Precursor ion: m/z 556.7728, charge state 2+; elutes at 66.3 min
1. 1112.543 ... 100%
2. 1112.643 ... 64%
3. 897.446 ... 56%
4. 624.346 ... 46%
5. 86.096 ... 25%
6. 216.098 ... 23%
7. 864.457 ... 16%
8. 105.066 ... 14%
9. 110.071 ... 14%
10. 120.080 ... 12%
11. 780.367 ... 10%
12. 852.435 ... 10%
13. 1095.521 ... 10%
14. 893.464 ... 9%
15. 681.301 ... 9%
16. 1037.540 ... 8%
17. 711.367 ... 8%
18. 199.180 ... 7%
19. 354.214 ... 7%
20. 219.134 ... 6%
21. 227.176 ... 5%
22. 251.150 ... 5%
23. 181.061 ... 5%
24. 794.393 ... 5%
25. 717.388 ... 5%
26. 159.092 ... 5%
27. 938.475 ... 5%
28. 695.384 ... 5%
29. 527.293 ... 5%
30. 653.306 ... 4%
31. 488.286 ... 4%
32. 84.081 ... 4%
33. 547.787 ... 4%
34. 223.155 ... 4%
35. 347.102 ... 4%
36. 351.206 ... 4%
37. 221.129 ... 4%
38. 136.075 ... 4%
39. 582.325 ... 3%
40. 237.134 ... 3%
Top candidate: SQWEDIHVV
Confidence in the match: 99%
Calculated mass: 1111.5298 Da; Intensity explained: 45%; Backbone bonds with an ion: 4 of 8; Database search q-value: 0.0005; Protein's organism: Homo sapiens; Neutral mass: 1111.531 Da
Fragment assignments: 86.096 L/I immonium, 110.071 H immonium, 159.092 W immonium, 216.098 b_2, 354.214 y_3, 582.325 y_5, 711.367 y_6, 897.446 y_7, 1112.543 precursor

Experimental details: The sample was taken from Homo sapiens. Enzyme field: none; sample not digested. Data were collected on Orbitrap Fusion.